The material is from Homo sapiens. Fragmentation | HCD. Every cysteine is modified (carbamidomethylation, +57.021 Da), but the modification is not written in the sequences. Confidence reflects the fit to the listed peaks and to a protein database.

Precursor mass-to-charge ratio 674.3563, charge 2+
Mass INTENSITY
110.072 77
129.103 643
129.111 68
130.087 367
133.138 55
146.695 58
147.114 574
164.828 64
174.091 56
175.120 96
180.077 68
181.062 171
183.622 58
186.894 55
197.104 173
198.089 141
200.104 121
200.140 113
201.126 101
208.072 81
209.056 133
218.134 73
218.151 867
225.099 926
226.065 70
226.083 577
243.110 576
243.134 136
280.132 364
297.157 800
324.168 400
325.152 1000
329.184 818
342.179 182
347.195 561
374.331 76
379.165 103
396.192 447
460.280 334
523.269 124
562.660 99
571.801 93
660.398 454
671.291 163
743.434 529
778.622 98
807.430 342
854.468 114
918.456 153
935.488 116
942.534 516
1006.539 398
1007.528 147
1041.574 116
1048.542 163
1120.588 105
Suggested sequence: QNVAQM(ox)SLIEAK
Conf.: 99%
Alternatives: n/a
Modified residues: oxidation on M6
Precursor error: +8.6 ppm
Share of listed intensity explained: 75%
Cleavages seen: 9 of 11
Taxon: Homo sapiens
Measured neutral mass: 1346.698 Da
Identified fragments: 129.103 y1-H2O, 130.087 y1-NH3, 147.114 y1, 200.104 int AQ, 200.140 y2-H2O, 201.126 y2-NH3, 218.151 y2, 225.099 b2-H2O, 226.083 b2-NH3, 243.110 b2, 243.134 int IE, 324.168 b3-H2O, 325.152 b3-NH3, 329.184 y3-H2O, 342.179 b3, 347.195 y3, 396.192 b4-NH3, 460.280 y4, 523.269 b5-H2O, 660.398 y6, 671.291 b6-NH3, 743.434 y7-CH4SO, 807.430 y7, 918.456 y8-NH3, 935.488 y8, 942.534 y9-CH4SO, 1006.539 y9